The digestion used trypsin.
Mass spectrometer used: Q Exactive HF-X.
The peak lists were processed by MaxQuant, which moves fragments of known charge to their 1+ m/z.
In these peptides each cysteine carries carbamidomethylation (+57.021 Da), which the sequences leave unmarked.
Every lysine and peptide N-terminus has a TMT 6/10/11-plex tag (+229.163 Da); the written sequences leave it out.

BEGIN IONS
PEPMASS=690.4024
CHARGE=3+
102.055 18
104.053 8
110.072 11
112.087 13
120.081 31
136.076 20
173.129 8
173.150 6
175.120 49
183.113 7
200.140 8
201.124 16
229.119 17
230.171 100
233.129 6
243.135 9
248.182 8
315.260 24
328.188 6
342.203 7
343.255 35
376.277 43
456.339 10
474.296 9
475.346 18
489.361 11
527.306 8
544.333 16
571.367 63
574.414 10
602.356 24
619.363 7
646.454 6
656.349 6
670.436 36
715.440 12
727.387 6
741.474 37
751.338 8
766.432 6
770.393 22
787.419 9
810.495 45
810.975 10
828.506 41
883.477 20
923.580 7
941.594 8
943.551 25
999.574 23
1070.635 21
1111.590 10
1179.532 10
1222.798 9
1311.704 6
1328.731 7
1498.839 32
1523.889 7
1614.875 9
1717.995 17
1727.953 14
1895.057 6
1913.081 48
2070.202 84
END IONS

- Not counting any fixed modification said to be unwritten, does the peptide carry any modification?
  No modifications to list.

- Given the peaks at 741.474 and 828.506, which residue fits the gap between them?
  A difference of 87.032 is observed; it matches serine (S), residue mass 87.032.

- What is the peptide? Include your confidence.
  ILDVASLEVLNEVNRR
Posterior probability: 99%
Other candidates: -

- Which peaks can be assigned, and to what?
  immonium E at 102.055; immonium R-NH3 at 112.087; int SL-CO at 173.129; y1 at 175.120; int SL-H2O at 183.113; int SL at 201.124; int LD at 229.119; cleaved tag at 230.171; int LE at 243.135; a1 at 315.260; y5-H2O 2+ at 328.188; int LEV at 342.203; b1 at 343.255; b2 at 456.339; y4-NH3 at 527.306; y4 at 544.333; b3 at 571.367; y5-NH3 at 656.349; b4 at 670.436; b5 at 741.474; y6-NH3 at 770.393; y6 at 787.419; b6-H2O at 810.495; b6 at 828.506; y7-NH3 at 883.477; b7-H2O at 923.580; b7 at 941.594; y8 at 999.574; b8 at 1070.635; y9-NH3 at 1111.590; y11-NH3 at 1311.704; y11 at 1328.731; y13 at 1498.839

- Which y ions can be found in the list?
  y1, y4, y6, y8, y11 and y13.

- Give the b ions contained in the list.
  b1, b2, b3, b4, b5, b6, b7 and b8.

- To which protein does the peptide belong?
  Stalled ribosome sensor GCN1 (GCN1, Q92616), residues 2635 to 2650.

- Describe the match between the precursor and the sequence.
  We calculate m/z 690.4021, so the error is +0.5 ppm.